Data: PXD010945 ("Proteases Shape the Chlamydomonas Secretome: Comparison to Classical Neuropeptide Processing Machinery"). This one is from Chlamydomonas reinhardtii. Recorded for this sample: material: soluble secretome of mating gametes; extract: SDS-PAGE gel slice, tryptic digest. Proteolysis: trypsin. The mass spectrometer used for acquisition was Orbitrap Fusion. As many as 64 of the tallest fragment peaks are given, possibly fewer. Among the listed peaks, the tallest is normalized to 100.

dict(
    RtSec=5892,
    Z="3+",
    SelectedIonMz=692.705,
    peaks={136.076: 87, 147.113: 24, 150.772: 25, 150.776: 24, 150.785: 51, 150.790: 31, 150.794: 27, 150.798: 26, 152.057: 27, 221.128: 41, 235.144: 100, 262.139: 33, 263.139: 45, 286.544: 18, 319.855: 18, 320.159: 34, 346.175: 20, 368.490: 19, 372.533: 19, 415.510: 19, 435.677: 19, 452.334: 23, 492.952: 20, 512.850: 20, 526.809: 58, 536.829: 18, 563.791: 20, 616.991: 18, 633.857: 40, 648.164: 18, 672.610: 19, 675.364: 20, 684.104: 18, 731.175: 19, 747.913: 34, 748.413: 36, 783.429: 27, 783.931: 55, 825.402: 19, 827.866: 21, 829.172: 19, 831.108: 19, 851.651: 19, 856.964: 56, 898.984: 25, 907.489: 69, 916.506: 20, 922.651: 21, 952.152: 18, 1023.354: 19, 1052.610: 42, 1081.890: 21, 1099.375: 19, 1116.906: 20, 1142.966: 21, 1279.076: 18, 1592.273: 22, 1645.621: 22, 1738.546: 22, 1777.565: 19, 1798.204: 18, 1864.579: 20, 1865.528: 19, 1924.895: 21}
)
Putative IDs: {"YVTFAVEVDPERPVLVDK": "90%"}
Modified residues: none
Elemental formula: C96H150N22O29
Explained intensity: 41%
Cleavages seen: 8 of 17
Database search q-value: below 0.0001
Protein: Carbamoyl phosphate synthase arginine-specific large chain, chloroplastic (CHLRE_08g358580v5, A0A2K3DGA4)
Location: 828-845
Species: Chlamydomonas reinhardtii
Precursor neutral mass: 2075.093 Da
Interpreted peaks:
- 136.076: immonium Y
- 147.113: y1
- 235.144: a2
- 262.139: y2
- 263.139: b2
- 320.159: internal-TFA
- 346.175: b3-H2O
- 526.809: y9++
- 633.857: y11++
- 747.913: y13++
- 748.413: y13++ isotope
- 783.429: y14++
- 856.964: y15++
- 898.984: b16-H2O++
- 907.489: y16++
- 1052.610: y9